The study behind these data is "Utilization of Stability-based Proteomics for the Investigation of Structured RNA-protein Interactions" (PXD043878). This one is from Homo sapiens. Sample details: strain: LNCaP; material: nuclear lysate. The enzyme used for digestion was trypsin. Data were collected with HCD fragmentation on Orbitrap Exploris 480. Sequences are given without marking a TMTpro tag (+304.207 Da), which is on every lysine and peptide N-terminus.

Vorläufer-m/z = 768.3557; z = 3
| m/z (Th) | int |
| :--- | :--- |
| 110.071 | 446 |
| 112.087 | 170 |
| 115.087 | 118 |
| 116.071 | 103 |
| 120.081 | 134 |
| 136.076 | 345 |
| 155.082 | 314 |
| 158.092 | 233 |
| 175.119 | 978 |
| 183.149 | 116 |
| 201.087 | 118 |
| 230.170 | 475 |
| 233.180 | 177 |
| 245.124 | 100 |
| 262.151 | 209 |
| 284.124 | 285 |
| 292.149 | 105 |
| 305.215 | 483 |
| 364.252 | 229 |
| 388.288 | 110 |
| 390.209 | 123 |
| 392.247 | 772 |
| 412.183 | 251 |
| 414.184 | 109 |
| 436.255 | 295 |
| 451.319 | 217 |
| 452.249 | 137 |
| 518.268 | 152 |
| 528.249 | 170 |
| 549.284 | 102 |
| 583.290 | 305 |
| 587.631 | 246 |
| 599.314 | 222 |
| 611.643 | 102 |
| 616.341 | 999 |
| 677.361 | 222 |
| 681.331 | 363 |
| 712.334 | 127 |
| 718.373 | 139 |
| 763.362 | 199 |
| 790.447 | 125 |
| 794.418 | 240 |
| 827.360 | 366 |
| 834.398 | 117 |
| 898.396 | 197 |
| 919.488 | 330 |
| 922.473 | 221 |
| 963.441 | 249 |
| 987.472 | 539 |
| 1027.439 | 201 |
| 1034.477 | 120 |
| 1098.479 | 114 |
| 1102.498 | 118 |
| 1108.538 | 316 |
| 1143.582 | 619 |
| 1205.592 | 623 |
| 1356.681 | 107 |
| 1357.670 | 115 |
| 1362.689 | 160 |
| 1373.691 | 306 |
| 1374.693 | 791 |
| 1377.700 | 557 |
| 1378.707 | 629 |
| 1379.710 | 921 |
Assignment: MM(+15.99)EDAEAPGEQLYQQSR
Match probability: 70%
Other contenders: M(+15.99)MEDAEAPGEQLYQQSR, 30%
These differ only in where the modification sits.
From protein: UPF0449 protein C19orf25 (C19orf25, Q9UFG5)
Matched peaks for the leading candidate: y1 175.119 | y2 262.151 | y3 390.209 | y4 518.268 | y5 681.331 | y6 794.418 | y7 922.473 | y9 1108.538 | y10 1205.592 | b1 436.255 | b2 583.290 | b3 712.334 | b4 827.360 | b5 898.396 | b6 1027.439 | b7 1098.479 | y1-NH3 158.092 | y2-NH3 245.124 | b4-CH4SO 763.362 | b5-CH4SO 834.398 | b6-CH4SO 963.441 | b7-CH4SO 1034.477 | internal-PGE 284.124 | internal-PGEQ 412.183 | imm R-NH3 112.087 | imm Y 136.076 | intact tag 305.215